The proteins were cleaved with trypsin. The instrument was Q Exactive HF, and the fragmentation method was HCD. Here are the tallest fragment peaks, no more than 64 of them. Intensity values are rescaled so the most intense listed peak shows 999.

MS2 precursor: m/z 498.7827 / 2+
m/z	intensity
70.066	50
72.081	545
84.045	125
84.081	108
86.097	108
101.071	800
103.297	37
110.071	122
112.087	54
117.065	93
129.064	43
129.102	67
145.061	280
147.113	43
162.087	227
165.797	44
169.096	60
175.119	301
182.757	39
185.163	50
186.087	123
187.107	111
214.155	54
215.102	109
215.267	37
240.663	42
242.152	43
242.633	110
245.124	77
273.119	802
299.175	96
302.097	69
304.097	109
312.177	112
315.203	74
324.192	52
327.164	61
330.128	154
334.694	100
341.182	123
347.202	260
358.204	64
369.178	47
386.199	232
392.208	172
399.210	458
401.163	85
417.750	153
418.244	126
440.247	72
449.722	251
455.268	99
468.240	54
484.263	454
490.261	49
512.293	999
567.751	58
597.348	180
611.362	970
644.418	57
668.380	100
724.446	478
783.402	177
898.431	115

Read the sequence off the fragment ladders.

With m/z 498.7827 and charge 2+, the precursor has a neutral mass of 995.551 Da.

y ladder (C-terminus first), start = water + proton (19.018):
y1 175.119: +156.101 = R
y2 312.177: +137.058 = H
y3 399.210: +87.033 = S
y4 512.293: +113.083 = L/I
y5 611.362: +99.069 = V
y6 724.446: +113.084 = L/I
From the end of the y ladder to the whole peptide (MH+): 272.11 = a stretch that the mass alone does not identify

Stepping through the b ions from the N-terminus, beginning from a proton (1.007):
b2 145.061: +144.054 = a gap that could be G + S
b3 273.119: +128.058 = Q
b4 386.199: +113.080 = L/I

These singly charged ions give only part of the sequence: (144.054 Da)QLVLSHR. I and L are not distinguished.

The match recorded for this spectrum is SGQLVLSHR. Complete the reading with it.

SG accounts for the 144.054 gap (calc. 144.053).
The whole peptide comes to 995.551 Da, against 995.551 measured.

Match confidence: 99%
Matched peaks:
| m/z | ion |
|---|---|
| 72.08 | immonium V |
| 84.05 | immonium Q-NH3 |
| 86.10 | immonium L/I |
| 101.07 | immonium Q |
| 110.07 | immonium H |
| 112.09 | immonium R-NH3 |
| 117.07 | a_2 |
| 145.06 | b_2 |
| 175.12 | y_1 |
| 186.09 | int(GQ) |
| 214.16 | int(QL-CO) |
| 242.15 | int(QL) |
| 245.12 | a_3 |
| 273.12 | b_3 |
| 312.18 | y_2 |
| 369.18 | b_4-NH3 |
| 386.20 | b_4 |
| 399.21 | y_3 |
| 417.75 | y_7-H2O^2+ |
| 418.24 | y_7-NH3^2+ |
| 455.27 | y_8^2+ |
| 468.24 | b_5-NH3 |
| 512.29 | y_4 |
| 611.36 | y_5 |
| 724.45 | y_6 |